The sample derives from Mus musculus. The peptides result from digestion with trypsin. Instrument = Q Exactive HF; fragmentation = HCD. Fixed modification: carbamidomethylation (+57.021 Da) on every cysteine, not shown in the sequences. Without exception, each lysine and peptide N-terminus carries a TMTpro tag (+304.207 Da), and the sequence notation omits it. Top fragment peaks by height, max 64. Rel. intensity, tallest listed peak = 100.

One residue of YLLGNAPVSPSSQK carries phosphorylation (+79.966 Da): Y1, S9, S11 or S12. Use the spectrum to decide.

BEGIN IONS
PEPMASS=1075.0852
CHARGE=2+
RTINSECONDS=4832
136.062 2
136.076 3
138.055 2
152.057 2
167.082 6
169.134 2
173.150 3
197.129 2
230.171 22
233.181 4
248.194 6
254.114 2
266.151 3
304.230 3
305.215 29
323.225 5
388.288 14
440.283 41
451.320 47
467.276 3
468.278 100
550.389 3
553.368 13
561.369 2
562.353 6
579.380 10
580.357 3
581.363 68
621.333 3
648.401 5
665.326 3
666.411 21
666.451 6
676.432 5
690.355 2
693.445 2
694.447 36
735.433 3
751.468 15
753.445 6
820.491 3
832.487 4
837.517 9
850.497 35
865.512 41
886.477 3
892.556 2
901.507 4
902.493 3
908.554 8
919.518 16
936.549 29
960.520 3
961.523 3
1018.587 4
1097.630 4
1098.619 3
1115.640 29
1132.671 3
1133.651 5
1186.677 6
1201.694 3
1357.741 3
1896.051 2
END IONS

The site turns out to be S9: YLLGNAPVS[Phospho]PSSQK. y4+ at 753.445 and y5+ at 850.497 will fit S9 but will not fit S11. Fits S9, not S12: y3+ at 666.411, y4+ at 753.445 and y5+ at 850.497. Take b1+ at 468.278, b2+ at 581.363 and b5+ at 865.512: this evidence fits S9 and not Y1.

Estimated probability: 99%
Identified fragments: 468.28 is b1+; 581.36 is b2+; 451.32 is y1+; 440.28 is a1+; 865.51 is b5+; 694.45 is b3+; 850.50 is y5+; 305.22 is whole tag; 936.55 is b6+; 1115.64 is b8-NH3+; 666.41 is y3+; 919.52 is b6-NH3+; 751.47 is b4+; 553.37 is a2+; 579.38 is y2+; 837.52 is a5+; 908.55 is a6+; 753.45 is y4+; 562.35 is y2-NH3+; 1186.68 is y9-H3PO4+; 666.45 is a3+; 676.43 is b3-H2O+; 648.40 is y3-H2O+; 832.49 is y5-H2O+; 1018.59 is y7-H3PO4+; 1357.74 is y11-H3PO4+; 1201.69 is b9-H3PO4+; 136.08 is immonium Y; 1132.67 is b8+; 735.43 is y4-H2O+; 197.13 is internal PV; 169.13 is internal PV-CO; 561.37 is y2-H2O+